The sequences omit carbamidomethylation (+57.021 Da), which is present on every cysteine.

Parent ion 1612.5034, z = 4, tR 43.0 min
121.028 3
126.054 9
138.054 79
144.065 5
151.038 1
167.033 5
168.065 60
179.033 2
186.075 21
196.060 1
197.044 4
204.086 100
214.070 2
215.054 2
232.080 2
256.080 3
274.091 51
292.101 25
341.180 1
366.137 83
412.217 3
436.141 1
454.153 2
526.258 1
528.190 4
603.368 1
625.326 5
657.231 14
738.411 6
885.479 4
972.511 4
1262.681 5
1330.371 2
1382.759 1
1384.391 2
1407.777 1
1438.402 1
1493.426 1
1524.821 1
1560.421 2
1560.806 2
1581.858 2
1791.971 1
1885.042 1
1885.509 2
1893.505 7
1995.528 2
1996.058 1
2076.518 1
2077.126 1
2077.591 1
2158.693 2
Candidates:
- APDKNVIFSPLSISTALAFLSLGAHNTTLTEILK plus an N-glycan near 2864 Da; its composition is open: 0.90
Fragment assignments:
- 138.054: HexNAc fragment oxonium
- 144.065: HexNAc fragment oxonium
- 168.065: HexNAc-2H2O oxonium
- 186.075: HexNAc-H2O oxonium
- 204.086: HexNAc oxonium
- 341.180: int(PDK)
- 366.137: HexHexNAc oxonium
- 412.217: b4
- 526.258: b5
- 528.190: Hex2HexNAc oxonium
- 603.368: y5
- 625.326: b6
- 738.411: b7
- 885.479: b8
- 972.511: b9
- 1262.681: Y1^3
- 1330.371: Y2^3
- 1382.759: b13
- 1384.391: Y3^3
- 1438.402: Y4^3
- 1791.971: Y0^2

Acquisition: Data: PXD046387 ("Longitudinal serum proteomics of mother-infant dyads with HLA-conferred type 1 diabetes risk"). In terms of species, the sample is from Homo sapiens. Serum diluted in 8 M urea, reduced (DTT), alkylated (IAA), trypsin digested, SepPak desalted; 500 ng on EASY-nLC 1200 with 40 cm C18 column, Q Exactive HF, data-dependent top-15 HCD. Recorded for this sample: material: serum; clinical group: HLA-conferred type 1 diabetes risk; time: time of delivery. Digestion of the proteins employed trypsin. Precursors were fragmented using HCD; instrument: Q Exactive HF.